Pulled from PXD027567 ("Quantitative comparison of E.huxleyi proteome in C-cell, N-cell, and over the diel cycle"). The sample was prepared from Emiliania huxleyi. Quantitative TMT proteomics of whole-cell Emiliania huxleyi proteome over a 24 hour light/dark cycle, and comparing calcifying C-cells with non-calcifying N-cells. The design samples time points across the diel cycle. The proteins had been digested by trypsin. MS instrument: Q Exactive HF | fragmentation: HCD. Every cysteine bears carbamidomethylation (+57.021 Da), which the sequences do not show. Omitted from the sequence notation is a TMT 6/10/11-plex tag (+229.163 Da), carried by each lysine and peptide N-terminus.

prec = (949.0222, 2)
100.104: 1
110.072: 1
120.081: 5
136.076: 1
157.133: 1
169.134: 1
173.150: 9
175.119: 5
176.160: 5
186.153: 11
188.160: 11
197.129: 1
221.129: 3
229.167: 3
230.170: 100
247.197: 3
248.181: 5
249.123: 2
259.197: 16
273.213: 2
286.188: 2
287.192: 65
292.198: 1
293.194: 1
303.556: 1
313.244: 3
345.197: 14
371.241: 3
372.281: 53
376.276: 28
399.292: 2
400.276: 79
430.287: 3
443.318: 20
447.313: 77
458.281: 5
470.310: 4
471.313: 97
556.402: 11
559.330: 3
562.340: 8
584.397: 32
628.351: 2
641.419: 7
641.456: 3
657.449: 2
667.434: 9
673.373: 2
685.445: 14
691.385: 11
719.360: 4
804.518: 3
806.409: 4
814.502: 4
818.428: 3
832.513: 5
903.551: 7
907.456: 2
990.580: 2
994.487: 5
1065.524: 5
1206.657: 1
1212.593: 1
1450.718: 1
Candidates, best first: {"GLAITFASTDEDAK": "99%"}
Modifications: only the fixed ones
Molecular formula: C78[13C]8H139N17[15N]2O28
Bond coverage: 13 of 13
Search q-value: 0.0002
Order not shown by the fragments: none
Peaks accounted for: 376.28 y1 +K, 447.31 y2 +A, 562.34 y3 +D, 691.39 y4 +E, 806.41 y5 +D, 907.46 y6 +T, 994.49 y7 +S, 1065.52 y8 +A, 1212.59 y9 +F, 287.19 b1 +G, 400.28 b2 +L, 471.31 b3 +A, 584.40 b4 +I, 685.45 b5 +T, 832.51 b6 +F, 903.55 b7 +A, 990.58 b8 +S, 1206.66 b10 +TD, 1450.72 b12 +ED, 430.29 y2-17, 673.37 y4-18, 667.43 b5-18, 814.50 b6-18, 259.20 a1, 372.28 a2, 443.32 a3, 556.40 a4, 657.45 a5, 804.52 a6, 221.13 int. TF-28, 249.12 int. TF, 120.08 imm(F), 230.17 tag ion